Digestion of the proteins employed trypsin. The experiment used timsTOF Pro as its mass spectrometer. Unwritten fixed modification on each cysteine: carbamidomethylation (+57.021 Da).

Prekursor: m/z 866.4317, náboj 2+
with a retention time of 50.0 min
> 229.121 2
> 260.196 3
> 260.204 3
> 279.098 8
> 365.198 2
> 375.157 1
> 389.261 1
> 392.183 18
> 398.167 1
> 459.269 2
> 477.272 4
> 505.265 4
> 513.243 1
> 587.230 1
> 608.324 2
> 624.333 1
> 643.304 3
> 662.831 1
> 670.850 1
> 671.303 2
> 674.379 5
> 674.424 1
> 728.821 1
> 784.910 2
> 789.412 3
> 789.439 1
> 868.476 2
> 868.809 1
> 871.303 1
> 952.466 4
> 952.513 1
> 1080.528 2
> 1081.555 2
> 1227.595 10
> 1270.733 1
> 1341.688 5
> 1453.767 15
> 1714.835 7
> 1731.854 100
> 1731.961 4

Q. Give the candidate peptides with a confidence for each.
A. YDLLFQYDREELK - 99%

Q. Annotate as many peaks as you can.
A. 1731.854 prec | 392.183 b3 | 1453.767 y11 | 1227.595 y9 | 279.098 b2 | 674.379 y5 | 952.466 y7 | 505.265 b4 | 477.272 a4 | 260.196 y2 | 789.412 y6 | 784.910 y12²⁺ | 1080.528 y8 | 670.850 y10²⁺

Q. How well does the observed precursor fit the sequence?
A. By calculation the m/z is 866.4331, which means an error of -1.6 ppm.

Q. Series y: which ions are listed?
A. y2, y5, y6, y7, y8, y9, y10, y11 and y12.